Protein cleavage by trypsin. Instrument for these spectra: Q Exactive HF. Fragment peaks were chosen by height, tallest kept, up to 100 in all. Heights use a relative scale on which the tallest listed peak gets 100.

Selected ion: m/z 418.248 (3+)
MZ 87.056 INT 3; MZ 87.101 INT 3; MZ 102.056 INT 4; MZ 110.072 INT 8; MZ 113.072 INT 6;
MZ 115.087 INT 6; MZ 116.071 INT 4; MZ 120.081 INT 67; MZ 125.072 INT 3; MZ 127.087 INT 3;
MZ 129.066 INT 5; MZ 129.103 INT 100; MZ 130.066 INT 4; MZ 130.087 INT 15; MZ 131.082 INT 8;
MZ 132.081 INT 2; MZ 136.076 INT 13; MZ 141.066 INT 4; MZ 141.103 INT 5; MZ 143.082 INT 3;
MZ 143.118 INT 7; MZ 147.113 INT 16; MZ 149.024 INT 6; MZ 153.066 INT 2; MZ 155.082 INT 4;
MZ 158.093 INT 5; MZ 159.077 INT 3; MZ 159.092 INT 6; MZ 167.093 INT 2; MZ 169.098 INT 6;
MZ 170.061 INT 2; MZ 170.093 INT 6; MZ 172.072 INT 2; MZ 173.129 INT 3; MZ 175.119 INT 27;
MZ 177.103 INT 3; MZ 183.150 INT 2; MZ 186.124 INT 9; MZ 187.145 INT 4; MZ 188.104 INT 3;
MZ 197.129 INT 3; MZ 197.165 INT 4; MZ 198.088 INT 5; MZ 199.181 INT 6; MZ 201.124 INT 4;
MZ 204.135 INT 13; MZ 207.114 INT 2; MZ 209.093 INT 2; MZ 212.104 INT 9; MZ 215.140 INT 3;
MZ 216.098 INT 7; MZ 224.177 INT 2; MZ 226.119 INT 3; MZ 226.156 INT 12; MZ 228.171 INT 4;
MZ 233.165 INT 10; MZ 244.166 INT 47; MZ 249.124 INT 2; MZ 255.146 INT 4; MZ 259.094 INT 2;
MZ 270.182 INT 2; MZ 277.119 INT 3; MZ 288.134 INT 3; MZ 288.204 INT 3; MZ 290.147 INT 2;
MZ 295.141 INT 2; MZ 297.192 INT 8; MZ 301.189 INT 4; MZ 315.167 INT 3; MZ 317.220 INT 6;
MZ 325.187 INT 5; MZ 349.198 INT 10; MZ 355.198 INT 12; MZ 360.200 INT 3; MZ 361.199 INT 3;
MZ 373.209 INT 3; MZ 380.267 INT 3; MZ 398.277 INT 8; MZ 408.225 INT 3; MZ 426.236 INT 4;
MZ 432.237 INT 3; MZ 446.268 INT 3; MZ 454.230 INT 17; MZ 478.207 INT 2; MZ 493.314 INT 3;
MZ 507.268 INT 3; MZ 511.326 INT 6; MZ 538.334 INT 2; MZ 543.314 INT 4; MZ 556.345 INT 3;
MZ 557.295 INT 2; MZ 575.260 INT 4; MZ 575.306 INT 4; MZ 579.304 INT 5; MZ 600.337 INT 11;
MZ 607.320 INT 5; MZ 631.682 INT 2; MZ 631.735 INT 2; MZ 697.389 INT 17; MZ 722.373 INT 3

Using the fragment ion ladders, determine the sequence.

The uncharged mass of the precursor at m/z 418.248 (3+) is 1251.722 Da.

Starting from water plus a proton (19.018), the y series reads from the C-terminus:
y1 147.113: +128.095 = K
y2 244.166: +97.053 = P
y3 373.209: +129.043 = E
y5 543.314: +170.105 = a gap that could be A + V, or G + L/I
y6 600.337: +57.023 = G
y7 697.389: +97.052 = P
From the final y ion to the whole peptide (MH+): 555.34 = residues not identified by this step

b ladder as read from the N-terminus, with a proton (1.007) as the base:
b1 159.077: +158.070 = T with the terminal +57.02
b2 216.098: +57.021 = G
b3 315.167: +99.069 = V
b5 556.345: +241.178 = a gap that could be K + L/I

The steps fix (cam)-TGV(241.178 Da)PG(170.105 Da)EPK, where a mass stands for residues that they leave open.

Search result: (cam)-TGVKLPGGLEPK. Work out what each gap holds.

The gap of 241.178 is KL, calculated 241.179.
The gap of 170.105 is GL, calculated 170.106.
Peptide mass: 1251.719 Da (calculated).

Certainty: highly likely
Assignments:
147.113: y1
244.166: y2
373.209: y3
543.314: y5
600.337: y6
697.389: y7
349.198: y7^2
159.077: b1
216.098: b2
315.167: b3
556.345: b5
129.103: y1-H2O
130.087: y1-NH3
226.156: y2-H2O
355.198: y3-H2O
198.088: b2-H2O
426.236: b4-NH3
538.334: b5-H2O
131.082: a1
188.104: a2
212.104: PGG internal
325.187: LPGG internal
398.277: GVKL internal
454.230: PGGLE internal
102.056: imm. E